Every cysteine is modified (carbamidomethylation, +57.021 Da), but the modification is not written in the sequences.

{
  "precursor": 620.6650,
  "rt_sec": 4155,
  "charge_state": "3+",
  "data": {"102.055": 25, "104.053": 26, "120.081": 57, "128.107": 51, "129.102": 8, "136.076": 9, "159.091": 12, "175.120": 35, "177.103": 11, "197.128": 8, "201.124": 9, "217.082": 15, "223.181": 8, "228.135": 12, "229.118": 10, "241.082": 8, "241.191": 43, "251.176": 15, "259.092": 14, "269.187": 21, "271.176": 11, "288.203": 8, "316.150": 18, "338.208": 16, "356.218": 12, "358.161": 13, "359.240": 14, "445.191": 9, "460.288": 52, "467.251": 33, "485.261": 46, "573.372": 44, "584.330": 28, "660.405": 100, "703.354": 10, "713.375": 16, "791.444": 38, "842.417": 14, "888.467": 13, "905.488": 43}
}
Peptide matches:
  (ac)-LLSEVEELNMSLTALR, secure
Modifications: acetylation on the N-terminus; Precursor error: +1.2 ppm; Intensity explained: 87%; From protein: Tektin-4 (TEKT4, Q8WW24); Organism: Homo sapiens; Residues the ladder does not order: L1-L2
Marked peaks: Imm-E (102.055), Imm-M (104.053), a1 (128.107), y1 (175.120), internal-LS (201.124), internal-SE (217.082), internal-LN (228.135), internal-EV (229.118), internal-EE-H2O (241.082), a2 (241.191), b2-H2O (251.176), internal-EE (259.092), b2 (269.187), y2-NH3 (271.176), y2 (288.203), internal-SEV (316.150), b3-H2O (338.208), b3 (356.218), internal-EVE (358.161), y3 (359.240), internal-SEVE (445.191), y4 (460.288), b4-H2O (467.251), b4 (485.261), y5 (573.372), b5 (584.330), y6 (660.405), b6 (713.375), y7 (791.444), b7 (842.417), y8-NH3 (888.467), y8 (905.488)

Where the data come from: Organism: Homo sapiens. Recorded for this sample: material: ejaculated spermatozoa. Digested with trypsin. Fragmentation used: HCD.